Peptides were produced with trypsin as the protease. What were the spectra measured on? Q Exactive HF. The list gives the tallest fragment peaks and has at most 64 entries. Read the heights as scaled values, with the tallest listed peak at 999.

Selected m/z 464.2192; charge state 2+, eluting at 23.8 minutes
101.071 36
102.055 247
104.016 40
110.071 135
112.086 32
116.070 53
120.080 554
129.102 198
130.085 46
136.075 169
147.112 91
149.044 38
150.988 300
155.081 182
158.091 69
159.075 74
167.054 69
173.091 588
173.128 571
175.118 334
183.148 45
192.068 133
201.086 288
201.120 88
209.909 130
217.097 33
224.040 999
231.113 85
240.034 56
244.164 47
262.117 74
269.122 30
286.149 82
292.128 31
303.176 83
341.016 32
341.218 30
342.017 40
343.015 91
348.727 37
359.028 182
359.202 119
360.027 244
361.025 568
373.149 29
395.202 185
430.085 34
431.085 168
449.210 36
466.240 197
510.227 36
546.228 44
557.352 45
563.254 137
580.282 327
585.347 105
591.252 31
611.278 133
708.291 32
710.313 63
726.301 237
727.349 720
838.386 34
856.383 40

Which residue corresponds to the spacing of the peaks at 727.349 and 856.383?
Difference 129.034, in line with glutamate (E) (residue mass 129.043).

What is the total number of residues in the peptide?
Peptide length = 7 residues.

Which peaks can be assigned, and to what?
101.071  imm Q
102.055  imm E
112.086  imm R-NH3
120.080  imm F
136.075  imm Y
158.091  y1-NH3
173.091  a2
175.118  y1
201.086  b2
286.149  y2-NH3
303.176  y2
449.210  y3-NH3
466.240  y3
563.254  y4-NH3
580.282  y4
727.349  y5
838.386  y6-H2O
856.383  y6

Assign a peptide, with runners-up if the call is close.
1. AEFNYQR (prob. 99%)

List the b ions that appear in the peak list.
b2.

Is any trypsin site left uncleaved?
It has none.

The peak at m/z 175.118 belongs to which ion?
m/z 175.118 is assigned as y1, that is, the last residue (R), charge 1+.

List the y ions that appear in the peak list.
y1, y2, y3, y4, y5 and y6.